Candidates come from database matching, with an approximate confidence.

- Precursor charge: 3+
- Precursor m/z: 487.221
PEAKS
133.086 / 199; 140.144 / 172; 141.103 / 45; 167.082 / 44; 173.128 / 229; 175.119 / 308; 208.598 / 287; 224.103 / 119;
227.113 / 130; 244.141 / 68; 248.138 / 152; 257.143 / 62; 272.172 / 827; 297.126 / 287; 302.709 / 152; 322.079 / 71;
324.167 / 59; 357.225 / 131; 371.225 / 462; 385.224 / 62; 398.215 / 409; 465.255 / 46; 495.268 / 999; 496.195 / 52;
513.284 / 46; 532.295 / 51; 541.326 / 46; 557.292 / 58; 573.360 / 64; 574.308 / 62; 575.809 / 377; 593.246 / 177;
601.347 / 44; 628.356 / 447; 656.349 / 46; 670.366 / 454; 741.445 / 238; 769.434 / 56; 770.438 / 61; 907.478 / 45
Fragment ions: y1 = 175.119; y2 = 272.172; y4 = 496.195; y5 = 593.246; y5^2 = 297.126; b3 = 357.225; b5 = 601.347; y4-98 = 398.215; y5-98 = 495.268; y5-98^2 = 248.138; b6-98 = 670.366; b7-98 = 769.434; b7-98^2 = 385.224; a2 = 173.128; SR internal = 244.141; PGS(ph) internal = 322.079
Sequence: ISRPFS(ph)VPGS(ph)PR (almost certain)
Molecular formula: C58H96N18O22P2
Theoretical neutral mass: 1458.6422 Da
Explained intensity: 57%
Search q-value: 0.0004
Protein: Glycogen [starch] synthase (gsy-1, O93869)
Position in protein: 627-638
Organism: Neurospora crassa

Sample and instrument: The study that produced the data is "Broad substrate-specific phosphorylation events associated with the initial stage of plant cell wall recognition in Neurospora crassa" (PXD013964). The biological source of the sample is Neurospora crassa. Mycelia lysed, reduced, alkylated, trypsin digested, C18 desalted; 200 µg peptides enriched for phosphopeptides by Fe3+-NTA IMAC; label-free LC-MS/MS on Q Exactive (HF) for global and phospho-proteome. Digestion: trypsin.